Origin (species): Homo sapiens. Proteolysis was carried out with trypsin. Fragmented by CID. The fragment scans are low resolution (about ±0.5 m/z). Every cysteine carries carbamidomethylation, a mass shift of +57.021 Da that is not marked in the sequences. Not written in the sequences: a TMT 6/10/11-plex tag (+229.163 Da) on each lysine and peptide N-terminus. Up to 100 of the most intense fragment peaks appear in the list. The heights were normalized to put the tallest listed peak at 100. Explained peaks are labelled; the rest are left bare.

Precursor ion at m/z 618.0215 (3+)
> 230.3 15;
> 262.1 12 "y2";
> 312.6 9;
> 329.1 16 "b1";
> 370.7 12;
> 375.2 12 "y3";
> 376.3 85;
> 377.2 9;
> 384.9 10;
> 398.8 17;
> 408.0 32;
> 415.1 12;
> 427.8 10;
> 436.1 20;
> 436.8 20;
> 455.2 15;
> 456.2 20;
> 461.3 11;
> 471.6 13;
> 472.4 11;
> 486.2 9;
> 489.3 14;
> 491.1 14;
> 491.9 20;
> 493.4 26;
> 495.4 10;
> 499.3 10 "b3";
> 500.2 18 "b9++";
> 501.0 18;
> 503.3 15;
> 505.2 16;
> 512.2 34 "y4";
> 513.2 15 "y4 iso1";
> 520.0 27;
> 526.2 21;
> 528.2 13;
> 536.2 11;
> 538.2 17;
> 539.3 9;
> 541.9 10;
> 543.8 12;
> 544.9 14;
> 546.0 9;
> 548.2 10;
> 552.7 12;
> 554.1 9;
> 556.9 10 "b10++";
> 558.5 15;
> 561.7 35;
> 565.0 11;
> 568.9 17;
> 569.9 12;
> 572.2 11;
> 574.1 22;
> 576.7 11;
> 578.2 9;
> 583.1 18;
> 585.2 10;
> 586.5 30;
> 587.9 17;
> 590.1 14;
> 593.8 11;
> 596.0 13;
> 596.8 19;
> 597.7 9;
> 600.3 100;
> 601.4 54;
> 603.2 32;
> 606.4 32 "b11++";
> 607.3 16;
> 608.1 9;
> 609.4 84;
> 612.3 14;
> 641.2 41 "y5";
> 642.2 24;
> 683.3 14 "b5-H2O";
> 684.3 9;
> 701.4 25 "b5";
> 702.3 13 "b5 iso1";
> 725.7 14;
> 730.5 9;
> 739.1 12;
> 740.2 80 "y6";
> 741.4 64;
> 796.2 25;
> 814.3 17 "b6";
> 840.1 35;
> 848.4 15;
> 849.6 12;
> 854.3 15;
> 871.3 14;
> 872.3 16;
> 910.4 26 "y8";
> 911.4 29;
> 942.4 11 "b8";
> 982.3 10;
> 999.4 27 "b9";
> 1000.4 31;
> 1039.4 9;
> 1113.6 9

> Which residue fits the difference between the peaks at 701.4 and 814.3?
The observed gap, 112.9, agrees with the residue mass of leucine or isoleucine (L/I), 113.1.

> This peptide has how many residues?
Length: 16 residues.

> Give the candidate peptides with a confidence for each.
VLGDSLGAGIVEHLSR - 99%

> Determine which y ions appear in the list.
y2, y3, y4, y5, y6 and y8.

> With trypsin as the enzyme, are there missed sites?
No site was missed.

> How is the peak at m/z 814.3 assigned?
You are looking at b6 at m/z 814.3, which corresponds to the first 6 residues (VLGDSL), charge 1+.

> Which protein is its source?
Excitatory amino acid transporter 1 (SLC1A3, P43003), residues 484 to 499.